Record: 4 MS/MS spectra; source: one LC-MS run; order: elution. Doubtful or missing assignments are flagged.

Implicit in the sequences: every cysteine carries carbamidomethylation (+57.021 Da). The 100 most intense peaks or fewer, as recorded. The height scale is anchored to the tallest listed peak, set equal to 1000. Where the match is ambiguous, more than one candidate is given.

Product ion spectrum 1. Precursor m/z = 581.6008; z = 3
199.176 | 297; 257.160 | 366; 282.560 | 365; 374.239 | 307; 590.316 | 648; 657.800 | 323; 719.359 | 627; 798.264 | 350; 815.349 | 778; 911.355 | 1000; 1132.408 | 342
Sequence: ISNNHDDDIETDVQK [0.90]
Explained peaks:
m/z 257.160: y2-H2O
m/z 374.239: y3
m/z 590.316: y5
m/z 657.800: y11 2+
m/z 719.359: y6
m/z 815.349: y14 2+
m/z 911.355: b8

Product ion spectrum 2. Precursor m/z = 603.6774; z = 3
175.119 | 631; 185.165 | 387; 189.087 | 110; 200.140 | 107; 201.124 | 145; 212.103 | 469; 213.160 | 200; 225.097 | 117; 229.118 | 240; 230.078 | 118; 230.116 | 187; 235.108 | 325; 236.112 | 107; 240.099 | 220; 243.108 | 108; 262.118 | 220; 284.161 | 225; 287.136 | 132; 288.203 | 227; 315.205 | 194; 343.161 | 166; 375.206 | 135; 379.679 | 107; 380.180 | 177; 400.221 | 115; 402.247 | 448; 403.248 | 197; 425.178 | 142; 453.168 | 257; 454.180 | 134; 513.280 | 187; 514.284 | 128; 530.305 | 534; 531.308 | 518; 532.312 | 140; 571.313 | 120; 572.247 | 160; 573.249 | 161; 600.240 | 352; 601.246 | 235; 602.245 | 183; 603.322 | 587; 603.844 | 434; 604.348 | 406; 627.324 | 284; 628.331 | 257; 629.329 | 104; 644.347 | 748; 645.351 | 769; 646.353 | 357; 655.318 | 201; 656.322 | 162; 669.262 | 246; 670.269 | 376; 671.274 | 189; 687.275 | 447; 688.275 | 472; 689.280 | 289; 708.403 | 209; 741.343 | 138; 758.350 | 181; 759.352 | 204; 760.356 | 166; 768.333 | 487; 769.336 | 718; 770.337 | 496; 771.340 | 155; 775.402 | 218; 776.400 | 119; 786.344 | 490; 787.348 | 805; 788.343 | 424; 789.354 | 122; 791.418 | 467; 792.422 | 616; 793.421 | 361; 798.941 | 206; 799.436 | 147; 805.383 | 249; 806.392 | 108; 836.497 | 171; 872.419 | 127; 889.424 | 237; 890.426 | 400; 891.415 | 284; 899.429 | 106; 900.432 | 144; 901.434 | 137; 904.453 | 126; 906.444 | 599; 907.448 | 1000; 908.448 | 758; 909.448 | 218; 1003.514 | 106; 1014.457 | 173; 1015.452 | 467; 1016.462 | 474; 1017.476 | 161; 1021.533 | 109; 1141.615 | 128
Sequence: VLNDIISHEQVISTIK [0.30] / something unlisted [0.70]
Explained peaks:
m/z 185.165: a2
m/z 213.160: b2
m/z 571.313: y10 2+
m/z 775.402: b14 2+
m/z 798.941: y14 2+
m/z 1003.514: b9-H2O
m/z 1021.533: b9
m/z 1141.615: y10

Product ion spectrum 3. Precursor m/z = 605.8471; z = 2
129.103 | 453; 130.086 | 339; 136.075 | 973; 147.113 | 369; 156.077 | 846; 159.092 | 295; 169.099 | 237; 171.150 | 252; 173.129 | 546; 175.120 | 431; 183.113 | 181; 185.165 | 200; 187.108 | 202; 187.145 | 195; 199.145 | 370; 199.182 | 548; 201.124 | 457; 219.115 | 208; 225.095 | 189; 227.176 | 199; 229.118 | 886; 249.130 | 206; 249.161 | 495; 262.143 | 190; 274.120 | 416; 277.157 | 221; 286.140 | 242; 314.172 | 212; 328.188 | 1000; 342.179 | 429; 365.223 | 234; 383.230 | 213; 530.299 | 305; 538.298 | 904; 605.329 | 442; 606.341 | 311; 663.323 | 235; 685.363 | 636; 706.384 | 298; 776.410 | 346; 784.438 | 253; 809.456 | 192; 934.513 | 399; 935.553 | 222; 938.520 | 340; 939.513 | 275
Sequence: LDVVVFPVSVH [0.99]
Explained peaks:
m/z 156.077: y1
m/z 201.124: a2
m/z 229.118: b2
m/z 314.172: DVV internal
m/z 328.188: b3
m/z 342.179: y3
m/z 383.230: PVSV internal
m/z 538.298: y5
m/z 685.363: y6
m/z 784.438: y7

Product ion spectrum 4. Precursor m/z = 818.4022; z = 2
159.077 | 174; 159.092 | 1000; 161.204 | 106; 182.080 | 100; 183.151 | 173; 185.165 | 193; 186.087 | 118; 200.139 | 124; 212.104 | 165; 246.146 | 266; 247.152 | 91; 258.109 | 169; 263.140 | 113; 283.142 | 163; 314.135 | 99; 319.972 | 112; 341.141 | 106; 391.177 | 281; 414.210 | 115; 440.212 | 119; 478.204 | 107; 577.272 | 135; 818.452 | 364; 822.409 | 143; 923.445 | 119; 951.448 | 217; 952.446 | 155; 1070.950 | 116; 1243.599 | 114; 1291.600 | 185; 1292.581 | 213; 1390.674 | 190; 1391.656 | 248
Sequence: FGWFYIHPNEVIN [0.80] / something unlisted [0.20]
Explained peaks:
m/z 159.092: imm. W
m/z 212.104: PN internal
m/z 246.146: y2
m/z 391.177: b3
m/z 440.212: PNEV internal
m/z 478.204: HPNE internal
m/z 822.409: y7
m/z 951.448: b7
m/z 952.446: b7 isotope
m/z 1291.600: b10
m/z 1390.674: b11

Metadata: Conditions of this sample: organism: Plasmodium falciparum; strain: NF54; extract: streptavidin pull-down of biotinylated proteins; method: nanoLC-MS/MS Orbitrap Exploris 480 DDA positive mode. Proteins were subjected to digestion with trypsin. Fragmentation: HCD.